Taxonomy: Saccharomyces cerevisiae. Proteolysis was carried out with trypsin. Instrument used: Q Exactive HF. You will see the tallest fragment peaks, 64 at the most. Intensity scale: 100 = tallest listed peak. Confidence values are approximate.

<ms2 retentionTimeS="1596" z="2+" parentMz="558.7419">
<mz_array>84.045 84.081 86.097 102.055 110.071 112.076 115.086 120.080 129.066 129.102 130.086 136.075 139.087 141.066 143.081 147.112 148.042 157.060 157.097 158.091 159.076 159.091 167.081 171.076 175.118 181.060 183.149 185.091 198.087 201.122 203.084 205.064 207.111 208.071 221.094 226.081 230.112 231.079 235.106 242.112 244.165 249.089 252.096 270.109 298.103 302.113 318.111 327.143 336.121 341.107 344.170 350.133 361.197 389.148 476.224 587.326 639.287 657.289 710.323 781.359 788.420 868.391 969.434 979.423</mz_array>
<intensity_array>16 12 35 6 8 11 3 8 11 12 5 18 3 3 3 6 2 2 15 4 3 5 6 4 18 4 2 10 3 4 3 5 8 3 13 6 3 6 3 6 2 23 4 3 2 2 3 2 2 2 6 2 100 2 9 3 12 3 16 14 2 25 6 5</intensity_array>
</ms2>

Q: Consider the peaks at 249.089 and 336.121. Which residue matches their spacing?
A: Subtraction gives 87.032, which matches the residue mass of serine (S) (87.032).

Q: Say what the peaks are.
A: y1 +R 175.118 | y2 +W 361.197 | y3 +D 476.224 | y4 +Y 639.287 | y5 +A 710.323 | y6 +A 781.359 | y7 +S 868.391 | y8 +T 969.434 | b2 +M(+15.99)T 249.089 | b3 +S 336.121 | y1-NH3 158.091 | y2-NH3 344.170 | b2-CH4SO 185.091 | b2-H2O 231.079 | b3-H2O 318.111 | b4-H2O 389.148 | a2 221.094 | internal AA-CO 115.086 | internal SA-H2O 141.066 | internal AA 143.081 | internal SA 159.076 | internal AY-CO 207.111 | internal SAA 230.112 | internal AY 235.106 | internal DW 302.113 | internal AYD 350.133 | immonium Y 136.075 | immonium W 159.091

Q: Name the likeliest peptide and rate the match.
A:
  M(+15.99)TSAAYDWR (near certain, 99%)

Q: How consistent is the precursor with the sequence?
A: m/z calculated: 558.7426. Resulting error: -1.2 ppm.

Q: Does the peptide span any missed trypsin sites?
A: No, none.